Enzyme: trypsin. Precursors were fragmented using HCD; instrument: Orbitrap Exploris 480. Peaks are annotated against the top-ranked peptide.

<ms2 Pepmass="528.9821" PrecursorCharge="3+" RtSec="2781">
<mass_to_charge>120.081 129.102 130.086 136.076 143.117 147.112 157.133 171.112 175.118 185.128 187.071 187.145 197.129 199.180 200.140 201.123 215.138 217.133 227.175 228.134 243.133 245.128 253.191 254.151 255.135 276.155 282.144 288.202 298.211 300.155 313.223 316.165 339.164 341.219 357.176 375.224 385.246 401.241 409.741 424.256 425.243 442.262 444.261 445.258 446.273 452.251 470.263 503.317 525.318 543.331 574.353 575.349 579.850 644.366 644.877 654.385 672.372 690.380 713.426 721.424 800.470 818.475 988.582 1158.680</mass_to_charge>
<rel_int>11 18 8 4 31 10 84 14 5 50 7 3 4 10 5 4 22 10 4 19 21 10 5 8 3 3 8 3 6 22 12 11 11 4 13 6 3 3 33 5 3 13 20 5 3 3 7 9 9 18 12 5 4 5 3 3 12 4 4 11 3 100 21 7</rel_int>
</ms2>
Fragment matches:
120.081,immonium F
129.102,y1-18
130.086,y1-17
143.117,int(GI-28)
147.112,y1
157.133,a2
171.112,int(GI)
185.128,b2
187.071,int(EG)
199.180,int(LL-28)
200.140,int(AK)
215.138,int(LE-28)
217.133,int(PF-28)
227.175,int(LL)
228.134,int(GIG)
243.133,int(LE)
245.128,int(PF)
276.155,y2
282.144,int(LEG-18)
298.211,b3
300.155,int(LEG)
316.165,int(PFA)
341.219,int(GIGI)
357.176,int(EGIG)
375.224,y3
409.741,y7(2+)
444.261,int(PFAK)
446.273,int(FAKV)
503.317,y4
543.331,int(PFAKV)
574.353,y5
579.850,y11(2+)
644.366,y12(2+)
654.385,b7
672.372,int(PFAKVE)
721.424,y6
800.470,y7-18
818.475,y7
988.582,y9
1158.680,y11
Matches: {"ALLEGIGIPFAKVEK": "secure, 99%"}
Mods: none; Share of listed intensity explained: 84%; Backbone bonds with an ion: 12 of 14; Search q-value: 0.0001; Order not shown by the fragments: A1-L2, G5-I6